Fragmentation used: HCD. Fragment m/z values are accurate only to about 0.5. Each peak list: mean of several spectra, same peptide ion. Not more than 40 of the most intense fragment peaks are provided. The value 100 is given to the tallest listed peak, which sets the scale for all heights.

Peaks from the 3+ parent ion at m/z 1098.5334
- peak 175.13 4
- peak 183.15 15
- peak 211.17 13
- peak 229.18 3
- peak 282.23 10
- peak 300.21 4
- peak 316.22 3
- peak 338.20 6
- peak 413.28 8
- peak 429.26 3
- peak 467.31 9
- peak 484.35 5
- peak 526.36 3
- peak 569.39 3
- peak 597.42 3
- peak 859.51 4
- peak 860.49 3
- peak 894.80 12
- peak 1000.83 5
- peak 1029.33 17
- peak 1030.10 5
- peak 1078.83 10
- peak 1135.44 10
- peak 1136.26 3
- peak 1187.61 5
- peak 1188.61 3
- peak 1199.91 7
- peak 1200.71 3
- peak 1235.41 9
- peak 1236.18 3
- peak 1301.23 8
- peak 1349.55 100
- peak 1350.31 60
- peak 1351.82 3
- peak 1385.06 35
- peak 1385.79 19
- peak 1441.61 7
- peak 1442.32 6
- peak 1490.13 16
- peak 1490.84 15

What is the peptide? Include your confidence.
- SDLPIAPMAELVGPDRPALYPEMTFDEYR: almost certain, 99%

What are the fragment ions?
316.22 is b3, 338.20 is y2, 413.28 is b4, 467.31 is y3, 526.36 is b5, 569.39 is a6, 597.42 is b6, 894.80 is y14²⁺, 1000.83 is y16²⁺, 1029.33 is y17²⁺, 1078.83 is y18²⁺, 1135.44 is y19²⁺, 1187.61 is y9, 1188.61 is y9+i, 1199.91 is y20²⁺, 1235.41 is y21²⁺, 1349.55 is y23²⁺, 1385.06 is y24²⁺, 1441.61 is y25²⁺, 1490.13 is y26²⁺

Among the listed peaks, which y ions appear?
y2, y3, y9, y14, y16, y17, y18, y19, y20, y21, y23, y24, y25 and y26.

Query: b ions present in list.
b3, b4, b5 and b6.